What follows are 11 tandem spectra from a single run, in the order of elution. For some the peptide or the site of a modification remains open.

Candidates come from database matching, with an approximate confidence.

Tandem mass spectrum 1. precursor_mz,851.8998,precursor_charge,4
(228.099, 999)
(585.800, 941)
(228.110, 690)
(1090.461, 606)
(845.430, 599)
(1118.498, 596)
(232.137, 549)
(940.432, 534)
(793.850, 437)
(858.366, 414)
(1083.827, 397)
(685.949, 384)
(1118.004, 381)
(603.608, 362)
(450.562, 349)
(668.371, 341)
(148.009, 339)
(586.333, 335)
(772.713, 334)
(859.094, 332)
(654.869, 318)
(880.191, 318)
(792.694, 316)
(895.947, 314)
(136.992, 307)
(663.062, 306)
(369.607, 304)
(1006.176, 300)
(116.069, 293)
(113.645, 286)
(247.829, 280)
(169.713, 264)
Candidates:
- (tmt)-GLEGPW(ox)ERPPPLDEPQRDGNSEDQVEGR, 35%
- none of these, 65%
Identified fragments:
| m/z | ion |
|---|---|
| 232.137 | y2 |
| 585.800 | b8^2 |
| 586.333 | b4 |
| 793.850 | y14^2 |
| 845.430 | b13^2 |
| 858.366 | y15^2 |
| 940.432 | y24^3 |
| 1090.461 | y10 |
| 1118.004 | y20^2 |
| 1118.498 | y20^2 M+1 |

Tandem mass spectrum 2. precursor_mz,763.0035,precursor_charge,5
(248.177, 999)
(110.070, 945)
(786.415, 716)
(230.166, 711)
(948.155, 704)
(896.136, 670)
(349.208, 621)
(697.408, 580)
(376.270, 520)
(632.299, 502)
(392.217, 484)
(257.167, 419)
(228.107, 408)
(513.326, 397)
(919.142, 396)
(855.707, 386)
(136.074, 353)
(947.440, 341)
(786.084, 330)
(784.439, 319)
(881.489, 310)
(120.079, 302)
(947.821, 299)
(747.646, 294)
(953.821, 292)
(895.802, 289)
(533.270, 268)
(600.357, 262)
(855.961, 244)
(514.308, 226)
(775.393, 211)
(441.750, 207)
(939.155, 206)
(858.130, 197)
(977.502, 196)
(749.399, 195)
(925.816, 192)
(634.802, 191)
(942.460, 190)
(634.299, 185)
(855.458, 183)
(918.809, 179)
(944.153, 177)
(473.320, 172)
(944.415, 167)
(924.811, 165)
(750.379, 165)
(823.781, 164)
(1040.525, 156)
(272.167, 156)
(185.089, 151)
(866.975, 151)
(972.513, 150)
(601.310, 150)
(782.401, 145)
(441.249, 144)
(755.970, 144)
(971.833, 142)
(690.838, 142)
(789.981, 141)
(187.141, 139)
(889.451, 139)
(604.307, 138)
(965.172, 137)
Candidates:
- (tmt)-SSELEGDTITLK(tmt)PRPSADLTNSSAPSPSHK(tmt) picked at isotope +1, 60%
- (tmt)-SSELEGDTITLK(tmt)PRPSADLTN(deam)SSAPSPSHK(tmt), 20%
- none of these, 20%
Deamidation and a 13C precursor both add about 1 Da.
Identified fragments for the leading candidate:
| m/z | ion |
|---|---|
| 110.070 | imm H |
| 230.166 | tag ion |
| 257.167 | y2^2 |
| 349.208 | y4^2 |
| 376.270 | y1 |
| 441.249 | y6^2 |
| 441.750 | y6^2 M+1 |
| 513.326 | y2 |
| 533.270 | b3 |
| 600.357 | y3 |
| 697.408 | y4 |
| 775.393 | b5 |
| 784.439 | y5 |
| 786.084 | b18^3 |
| 786.415 | b18^3 M+1 |
| 823.781 | b19^3 |
| 866.975 | b12^2 |
| 881.489 | y6 |
| 947.440 | b7 |

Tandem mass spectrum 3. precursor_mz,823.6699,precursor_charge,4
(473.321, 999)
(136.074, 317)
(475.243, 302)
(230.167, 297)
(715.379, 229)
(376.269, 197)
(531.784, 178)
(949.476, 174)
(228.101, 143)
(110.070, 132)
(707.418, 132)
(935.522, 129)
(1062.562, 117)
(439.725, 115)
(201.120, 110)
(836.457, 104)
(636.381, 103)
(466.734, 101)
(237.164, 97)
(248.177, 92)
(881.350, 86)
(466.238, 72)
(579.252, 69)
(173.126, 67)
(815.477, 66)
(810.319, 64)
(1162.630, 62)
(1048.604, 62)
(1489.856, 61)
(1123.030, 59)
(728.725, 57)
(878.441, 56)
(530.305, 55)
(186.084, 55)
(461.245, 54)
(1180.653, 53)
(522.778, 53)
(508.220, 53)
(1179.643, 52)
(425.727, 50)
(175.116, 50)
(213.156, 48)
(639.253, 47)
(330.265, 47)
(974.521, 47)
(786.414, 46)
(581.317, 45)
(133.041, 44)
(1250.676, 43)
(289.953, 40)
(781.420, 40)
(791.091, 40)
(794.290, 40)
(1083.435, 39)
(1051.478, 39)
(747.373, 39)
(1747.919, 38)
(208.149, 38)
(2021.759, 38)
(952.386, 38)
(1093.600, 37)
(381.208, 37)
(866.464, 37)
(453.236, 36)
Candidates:
- K(tmt)DGGQYALVAAC(cam)AAGGQGHAMIVEAYPK(tmt), 55%
- (tmt)-KDGGQYALVAAC(cam)AAGGQGHAMIVEAYPK(tmt), 35%
Positional isomers that this scan does not fully resolve.
Identified fragments for the leading candidate:
| m/z | ion |
|---|---|
| 110.070 | imm H |
| 133.041 | imm C(cam) |
| 136.074 | imm Y |
| 186.084 | internal-GQ |
| 213.156 | internal-LV |
| 230.167 | tag ion |
| 237.164 | y2^2 |
| 330.265 | a1 |
| 376.269 | y1 |
| 439.725 | b6^2 |
| 466.238 | b7-18^2 |
| 466.734 | b7-17^2 |
| 473.321 | y2 |
| 475.243 | b7^2 |
| 522.778 | b8-18^2 |
| 530.305 | b3 |
| 531.784 | b8^2 |
| 581.317 | b9^2 |
| 636.381 | y3 |
| 707.418 | y4 |
| 715.379 | b5 |
| 836.457 | y5 |
| 878.441 | b6 |
| 935.522 | y6 |
| 949.476 | b7 |
| 1048.604 | y7 |
| 1062.562 | b8 |
| 1179.643 | y8 |
| 1180.653 | y8 M+1 |
| 1250.676 | y9 |

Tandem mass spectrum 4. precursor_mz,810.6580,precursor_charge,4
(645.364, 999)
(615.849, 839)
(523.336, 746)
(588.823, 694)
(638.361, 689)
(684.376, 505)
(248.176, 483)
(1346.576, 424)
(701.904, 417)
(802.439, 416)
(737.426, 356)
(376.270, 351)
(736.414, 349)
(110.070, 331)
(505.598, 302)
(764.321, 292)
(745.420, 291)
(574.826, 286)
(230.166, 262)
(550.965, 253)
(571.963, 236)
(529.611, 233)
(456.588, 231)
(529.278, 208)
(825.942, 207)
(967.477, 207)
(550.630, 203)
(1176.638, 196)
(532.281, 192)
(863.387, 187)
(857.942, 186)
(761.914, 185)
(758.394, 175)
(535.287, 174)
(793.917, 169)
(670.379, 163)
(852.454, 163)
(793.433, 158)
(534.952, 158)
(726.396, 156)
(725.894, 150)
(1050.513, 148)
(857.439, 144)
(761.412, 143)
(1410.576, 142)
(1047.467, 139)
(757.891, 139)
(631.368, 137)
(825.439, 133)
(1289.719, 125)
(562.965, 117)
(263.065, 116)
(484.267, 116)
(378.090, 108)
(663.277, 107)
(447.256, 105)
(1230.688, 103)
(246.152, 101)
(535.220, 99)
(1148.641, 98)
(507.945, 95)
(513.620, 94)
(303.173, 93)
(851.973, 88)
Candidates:
- (tmt)-YRIEQGSLILSNVQPTDTMVTQC(cam)EAR picked at isotope +1, 90%
Identified fragments:
| m/z | ion |
|---|---|
| 230.166 | tag ion |
| 246.152 | y2 |
| 532.281 | b7^2 |
| 535.220 | y4 |
| 588.823 | b8^2 |
| 645.364 | b9^2 |
| 663.277 | y5 |
| 701.904 | b10^2 |
| 736.414 | b11-18^2 |
| 745.420 | b11^2 |
| 764.321 | y6 |
| 793.433 | b12-18^2 |
| 802.439 | b12^2 |
| 851.973 | b13^2 |
| 863.387 | y7 |
| 1148.641 | a8 |
| 1176.638 | b8 |
| 1289.719 | b9 |

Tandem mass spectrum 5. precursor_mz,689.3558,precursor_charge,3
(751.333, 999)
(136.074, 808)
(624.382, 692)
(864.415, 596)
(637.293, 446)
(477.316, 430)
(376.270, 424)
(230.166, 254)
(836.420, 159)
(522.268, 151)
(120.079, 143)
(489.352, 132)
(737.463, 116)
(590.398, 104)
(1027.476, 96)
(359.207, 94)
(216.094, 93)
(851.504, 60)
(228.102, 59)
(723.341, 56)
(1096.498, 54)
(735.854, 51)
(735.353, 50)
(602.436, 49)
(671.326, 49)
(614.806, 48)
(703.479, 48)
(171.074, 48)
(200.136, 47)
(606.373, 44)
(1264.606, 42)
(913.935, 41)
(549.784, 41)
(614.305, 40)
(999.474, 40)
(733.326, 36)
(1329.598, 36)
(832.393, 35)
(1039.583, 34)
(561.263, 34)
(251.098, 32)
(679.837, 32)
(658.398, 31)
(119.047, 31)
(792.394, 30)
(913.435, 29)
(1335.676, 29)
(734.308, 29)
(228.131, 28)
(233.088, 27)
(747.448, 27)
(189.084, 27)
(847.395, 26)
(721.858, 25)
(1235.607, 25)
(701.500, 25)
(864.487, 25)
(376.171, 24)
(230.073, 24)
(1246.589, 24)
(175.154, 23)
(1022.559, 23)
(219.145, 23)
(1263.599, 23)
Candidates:
- (tmt)-EYN(deam)NIYSTNIFTK(tmt), 98%
Identified fragments:
| m/z | ion |
|---|---|
| 120.079 | imm F |
| 136.074 | imm Y |
| 171.074 | internal-ST-18 |
| 189.084 | internal-ST |
| 200.136 | internal-NI-28 |
| 216.094 | internal-TN |
| 228.131 | internal-NI |
| 230.073 | internal-N(deam)N |
| 230.166 | tag ion |
| 233.088 | internal-YS-18 |
| 251.098 | internal-YS |
| 359.207 | b1 |
| 376.270 | y1 |
| 477.316 | y2 |
| 522.268 | b2 |
| 606.373 | y3-18 |
| 624.382 | y3 |
| 637.293 | b3 |
| 723.341 | a4 |
| 733.326 | b4-18 |
| 734.308 | b4-17 |
| 737.463 | y4 |
| 751.333 | b4 |
| 836.420 | a5 |
| 847.395 | b5-17 |
| 851.504 | y5 |
| 864.415 | b5 |
| 1022.559 | y7-17 |
| 1027.476 | b6 |
| 1039.583 | y7 |
| 1096.498 | b7-18 |
| 1329.598 | b9 |

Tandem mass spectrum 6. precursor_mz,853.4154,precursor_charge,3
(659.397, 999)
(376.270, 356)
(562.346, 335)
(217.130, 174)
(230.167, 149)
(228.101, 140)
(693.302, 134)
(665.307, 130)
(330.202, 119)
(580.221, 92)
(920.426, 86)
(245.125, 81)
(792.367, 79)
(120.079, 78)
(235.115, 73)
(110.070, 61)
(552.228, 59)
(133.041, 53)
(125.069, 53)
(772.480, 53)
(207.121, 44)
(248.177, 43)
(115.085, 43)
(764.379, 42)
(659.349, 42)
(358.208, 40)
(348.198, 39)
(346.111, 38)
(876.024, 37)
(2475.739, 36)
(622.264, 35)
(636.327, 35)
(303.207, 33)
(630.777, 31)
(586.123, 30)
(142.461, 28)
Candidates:
- ANC(cam)PHIVQFGSTDDPFLPWK(tmt), 90%
Identified fragments:
| m/z | ion |
|---|---|
| 110.070 | imm H |
| 120.079 | imm F |
| 133.041 | imm C(cam) |
| 207.121 | internal-PH-28 |
| 217.130 | internal-PF-28 |
| 230.167 | tag ion |
| 235.115 | internal-PH |
| 245.125 | internal-PF |
| 330.202 | y3^2 |
| 346.111 | b3 |
| 348.198 | internal-PHI |
| 358.208 | internal-PFL |
| 376.270 | y1 |
| 552.228 | a5 |
| 562.346 | y2 |
| 580.221 | b5 |
| 659.397 | y3 |
| 665.307 | a6 |
| 693.302 | b6 |
| 764.379 | a7 |
| 772.480 | y4 |
| 792.367 | b7 |
| 920.426 | b8 |

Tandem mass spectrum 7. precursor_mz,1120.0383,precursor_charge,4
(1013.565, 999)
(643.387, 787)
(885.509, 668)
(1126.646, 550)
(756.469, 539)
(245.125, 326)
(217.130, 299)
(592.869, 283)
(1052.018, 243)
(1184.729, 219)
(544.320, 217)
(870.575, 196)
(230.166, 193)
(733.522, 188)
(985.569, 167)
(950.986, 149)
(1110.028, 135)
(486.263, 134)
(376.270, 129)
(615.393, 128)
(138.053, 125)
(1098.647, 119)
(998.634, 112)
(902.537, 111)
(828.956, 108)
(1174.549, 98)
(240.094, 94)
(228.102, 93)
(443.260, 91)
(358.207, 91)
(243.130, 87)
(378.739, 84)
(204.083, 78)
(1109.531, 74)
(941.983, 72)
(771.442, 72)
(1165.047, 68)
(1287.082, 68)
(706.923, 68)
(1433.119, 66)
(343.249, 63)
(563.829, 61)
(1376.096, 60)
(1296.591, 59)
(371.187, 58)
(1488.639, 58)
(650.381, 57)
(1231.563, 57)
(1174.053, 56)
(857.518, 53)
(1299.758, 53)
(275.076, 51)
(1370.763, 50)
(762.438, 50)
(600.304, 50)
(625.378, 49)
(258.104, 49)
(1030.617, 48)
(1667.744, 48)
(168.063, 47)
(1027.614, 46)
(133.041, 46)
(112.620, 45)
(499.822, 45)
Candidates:
- (tmt)-LGGSVLEQIPFLQNC(cam)EDEDSDEDDELDSVQHK(tmt)K(tmt) picked at isotope +1, 90%
Identified fragments:
| m/z | ion |
|---|---|
| 133.041 | imm C(cam) |
| 217.130 | internal-PF-28 |
| 230.166 | tag ion |
| 240.094 | internal-EQ-18 |
| 243.130 | internal-LE |
| 245.125 | internal-PF |
| 258.104 | internal-EQ |
| 275.076 | internal-NC(cam) |
| 343.249 | b1 |
| 358.207 | internal-IPF |
| 371.187 | internal-LEQ |
| 376.270 | y1 |
| 486.263 | internal-QIPF |
| 499.822 | y4^2 |
| 544.320 | b4 |
| 592.869 | y6^2 |
| 600.304 | internal-PFLQN |
| 615.393 | a5 |
| 625.378 | b5-18 |
| 643.387 | b5 |
| 650.381 | y7^2 |
| 706.923 | y8^2 |
| 733.522 | y2 |
| 756.469 | b6 |
| 762.438 | y9-18^2 |
| 771.442 | y9^2 |
| 828.956 | y10^2 |
| 857.518 | a7 |
| 870.575 | y3 |
| 885.509 | b7 |
| 941.983 | y12-18^2 |
| 950.986 | y12^2 |
| 985.569 | a8 |
| 998.634 | y4 |
| 1013.565 | b8 |
| 1052.018 | y14^2 |
| 1098.647 | a9 |
| 1109.531 | y15^2 |
| 1110.028 | y15^2 M+1 |
| 1126.646 | b9 |
| 1165.047 | y16-18^2 |
| 1174.053 | y16^2 |
| 1174.549 | y16^2 M+1 |
| 1184.729 | y6 |
| 1231.563 | y17^2 |
| 1287.082 | y18-18^2 |
| 1299.758 | y7 |
| 1370.763 | b11 |
| 1376.096 | y19^2 |
| 1433.119 | y20^2 |
| 1488.639 | y21-17^2 |

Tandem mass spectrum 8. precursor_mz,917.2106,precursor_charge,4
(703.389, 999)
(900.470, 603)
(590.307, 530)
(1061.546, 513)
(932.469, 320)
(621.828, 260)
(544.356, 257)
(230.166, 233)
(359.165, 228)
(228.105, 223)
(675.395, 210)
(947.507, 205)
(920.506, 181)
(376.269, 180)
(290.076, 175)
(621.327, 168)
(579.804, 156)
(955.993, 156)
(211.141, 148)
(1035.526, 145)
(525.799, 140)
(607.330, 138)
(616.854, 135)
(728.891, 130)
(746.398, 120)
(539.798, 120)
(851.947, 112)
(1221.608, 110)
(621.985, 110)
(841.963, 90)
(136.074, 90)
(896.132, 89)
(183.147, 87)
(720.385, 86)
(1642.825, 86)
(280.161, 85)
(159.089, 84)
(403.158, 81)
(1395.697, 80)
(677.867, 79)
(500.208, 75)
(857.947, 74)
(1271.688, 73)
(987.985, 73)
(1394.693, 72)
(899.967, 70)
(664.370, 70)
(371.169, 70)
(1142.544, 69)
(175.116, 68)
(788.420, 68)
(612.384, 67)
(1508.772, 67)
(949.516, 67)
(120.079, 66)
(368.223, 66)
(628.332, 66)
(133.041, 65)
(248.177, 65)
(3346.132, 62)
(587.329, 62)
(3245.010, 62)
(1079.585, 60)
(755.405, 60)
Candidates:
- (tmt)-SLC(cam)IPFNPLC(cam)ELQPGAM(ox)C(cam)VC(cam)GK(tmt)NPAK(tmt) picked at isotope +1, 65%
- (tmt)-SLC(cam)IPFNPLC(cam)ELQP(ox)GAMC(cam)VC(cam)GK(tmt)NPAK(tmt) picked at isotope +1, 20%
- none of these, 15%
Positional isomers that this scan does not fully resolve.
Identified fragments for the leading candidate:
| m/z | ion |
|---|---|
| 120.079 | imm F |
| 133.041 | imm C(cam) |
| 230.166 | tag ion |
| 359.165 | internal-PFN |
| 371.169 | internal-C(cam)IP |
| 376.269 | y1 |
| 403.158 | internal-LC(cam)E |
| 500.208 | internal-PLC(cam)E |
| 544.356 | y3 |
| 590.307 | b3 |
| 616.854 | y7^2 |
| 621.985 | y13^3 |
| 675.395 | a4 |
| 703.389 | b4 |
| 746.398 | y9^2 |
| 900.470 | y13-64^2 |
| 932.469 | y13^2 |
| 947.507 | b6 |
| 987.985 | y14-17^2 |
| 1061.546 | b7 |
| 1271.688 | b9 |

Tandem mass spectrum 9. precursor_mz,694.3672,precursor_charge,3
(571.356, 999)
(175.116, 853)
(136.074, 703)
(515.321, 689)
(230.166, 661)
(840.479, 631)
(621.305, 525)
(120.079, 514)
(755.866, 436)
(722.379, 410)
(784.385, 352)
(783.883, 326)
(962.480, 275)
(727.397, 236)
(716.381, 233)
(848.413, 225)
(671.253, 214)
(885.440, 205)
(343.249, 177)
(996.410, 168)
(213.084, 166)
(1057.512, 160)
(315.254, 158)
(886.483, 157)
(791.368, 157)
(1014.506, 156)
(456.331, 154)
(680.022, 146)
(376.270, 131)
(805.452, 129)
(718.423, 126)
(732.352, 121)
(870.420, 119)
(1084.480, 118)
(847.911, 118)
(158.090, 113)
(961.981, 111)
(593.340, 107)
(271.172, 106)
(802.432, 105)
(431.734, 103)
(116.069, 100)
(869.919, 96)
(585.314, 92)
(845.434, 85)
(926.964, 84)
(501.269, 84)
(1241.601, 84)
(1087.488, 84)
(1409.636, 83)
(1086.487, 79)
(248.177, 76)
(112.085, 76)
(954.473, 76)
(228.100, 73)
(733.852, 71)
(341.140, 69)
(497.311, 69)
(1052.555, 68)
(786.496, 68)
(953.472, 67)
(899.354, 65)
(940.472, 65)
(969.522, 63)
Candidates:
- (tmt)-ILDFSTTPDLPDQVLR, carrying a sodium ion in place of a proton (+21.982 Da) at an undetermined site, 90%
Identified fragments:
| m/z | ion |
|---|---|
| 112.085 | imm R-17 |
| 120.079 | imm F |
| 158.090 | y1-17 |
| 175.116 | y1 |
| 213.084 | internal-PD |
| 230.166 | tag ion |
| 271.172 | y2-17 |
| 315.254 | a1 |
| 341.140 | internal-PDQ |
| 343.249 | b1 |
| 456.331 | b2 |
| 497.311 | y4-18 |
| 515.321 | y4 |
| 571.356 | b3 |
| 718.423 | b4 |
| 727.397 | y6 |
| 755.866 | y13^2 |
| 805.452 | b5 |
| 840.479 | y7 |
| 869.919 | y15^2 |
| 870.420 | y15^2 M+1 |
| 1057.512 | y9-17 |
| 1241.601 | b9 |

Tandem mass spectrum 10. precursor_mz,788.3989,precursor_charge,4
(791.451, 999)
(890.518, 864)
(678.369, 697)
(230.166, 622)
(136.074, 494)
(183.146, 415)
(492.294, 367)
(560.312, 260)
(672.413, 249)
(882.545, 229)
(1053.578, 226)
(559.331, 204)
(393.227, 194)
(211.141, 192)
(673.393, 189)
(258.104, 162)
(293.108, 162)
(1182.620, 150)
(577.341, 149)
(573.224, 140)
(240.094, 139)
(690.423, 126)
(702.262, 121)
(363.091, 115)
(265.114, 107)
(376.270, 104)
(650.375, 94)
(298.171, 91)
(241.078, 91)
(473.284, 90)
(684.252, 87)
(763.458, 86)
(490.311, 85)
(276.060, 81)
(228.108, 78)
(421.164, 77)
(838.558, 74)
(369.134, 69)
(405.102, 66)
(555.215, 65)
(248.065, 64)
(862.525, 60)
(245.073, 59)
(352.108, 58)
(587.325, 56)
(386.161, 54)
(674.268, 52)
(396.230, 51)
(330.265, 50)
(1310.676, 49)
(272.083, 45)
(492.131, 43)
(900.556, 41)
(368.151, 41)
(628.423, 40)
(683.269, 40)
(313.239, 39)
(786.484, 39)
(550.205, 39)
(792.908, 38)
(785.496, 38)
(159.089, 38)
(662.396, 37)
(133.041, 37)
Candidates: not identified

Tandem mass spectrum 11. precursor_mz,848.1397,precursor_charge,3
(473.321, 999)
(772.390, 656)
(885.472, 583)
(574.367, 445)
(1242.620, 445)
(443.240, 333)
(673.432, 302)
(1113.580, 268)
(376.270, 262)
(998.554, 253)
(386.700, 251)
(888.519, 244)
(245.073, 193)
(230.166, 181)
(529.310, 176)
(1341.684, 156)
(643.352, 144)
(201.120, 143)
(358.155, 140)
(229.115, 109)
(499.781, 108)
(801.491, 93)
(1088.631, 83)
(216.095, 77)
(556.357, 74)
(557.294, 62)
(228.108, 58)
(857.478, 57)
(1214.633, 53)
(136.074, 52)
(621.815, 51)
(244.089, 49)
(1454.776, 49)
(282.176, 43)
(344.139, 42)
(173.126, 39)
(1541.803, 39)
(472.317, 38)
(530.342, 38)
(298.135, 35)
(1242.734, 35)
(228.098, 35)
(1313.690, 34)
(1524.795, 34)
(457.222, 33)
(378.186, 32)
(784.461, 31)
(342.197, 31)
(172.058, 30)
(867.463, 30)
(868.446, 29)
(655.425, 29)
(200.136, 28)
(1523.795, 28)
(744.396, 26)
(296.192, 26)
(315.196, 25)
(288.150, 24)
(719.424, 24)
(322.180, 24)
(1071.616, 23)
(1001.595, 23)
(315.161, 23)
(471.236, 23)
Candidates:
- (tmt)-AK(succ)NEILDEVISLSQVTPK(tmt), 90%
Identified fragments:
| m/z | ion |
|---|---|
| 173.126 | internal-IS-28 |
| 201.120 | internal-IS |
| 216.095 | internal-SQ |
| 229.115 | internal-LD |
| 230.166 | tag ion |
| 244.089 | internal-NE |
| 245.073 | internal-DE |
| 288.150 | internal-SLS |
| 315.161 | internal-SQV |
| 322.180 | b3^2 |
| 342.197 | internal-ILD |
| 344.139 | internal-DEV |
| 358.155 | internal-LDE |
| 376.270 | y1 |
| 378.186 | b4-17^2 |
| 386.700 | b4^2 |
| 443.240 | b5^2 |
| 457.222 | internal-LDEV |
| 471.236 | internal-EILD |
| 473.321 | y2 |
| 499.781 | b6^2 |
| 529.310 | b2 |
| 556.357 | y3-18 |
| 557.294 | b7^2 |
| 574.367 | y3 |
| 621.815 | b8^2 |
| 643.352 | b3 |
| 655.425 | y4-18 |
| 673.432 | y4 |
| 744.396 | a4 |
| 772.390 | b4 |
| 784.461 | y5-17 |
| 801.491 | y5 |
| 857.478 | a5 |
| 867.463 | b5-18 |
| 868.446 | b5-17 |
| 885.472 | b5 |
| 888.519 | y6 |
| 998.554 | b6 |
| 1001.595 | y7 |
| 1071.616 | y8-17 |
| 1088.631 | y8 |
| 1113.580 | b7 |
| 1214.633 | a8 |
| 1242.620 | b8 |
| 1313.690 | a9 |
| 1341.684 | b9 |
| 1454.776 | b10 |
| 1523.795 | b11-18 |
| 1524.795 | b11-18 M+1 |
| 1541.803 | b11 |

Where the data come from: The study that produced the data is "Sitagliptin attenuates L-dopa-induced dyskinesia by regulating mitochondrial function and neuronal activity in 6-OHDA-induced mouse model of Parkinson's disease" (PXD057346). Organism(s): Mus musculus. The study tests whether sitagliptin, an antidiabetic drug, reduces L-dopa-induced dyskinesia in a mouse model of Parkinson's disease made by unilateral 6-OHDA lesion. Lesioned mice received L-dopa with vehicle or with sitagliptin for 11 days, and striatal proteomes were compared by TMT 11-plex labelling with high-pH fractionation. Sample details: run type: fraction series; material: striatum; mixed conditions: vehicle + L-dopa and sitagliptin + L-dopa; fraction: fraction 03. Digested with trypsin. Precursors were fragmented using HCD; instrument: Orbitrap Exploris 240.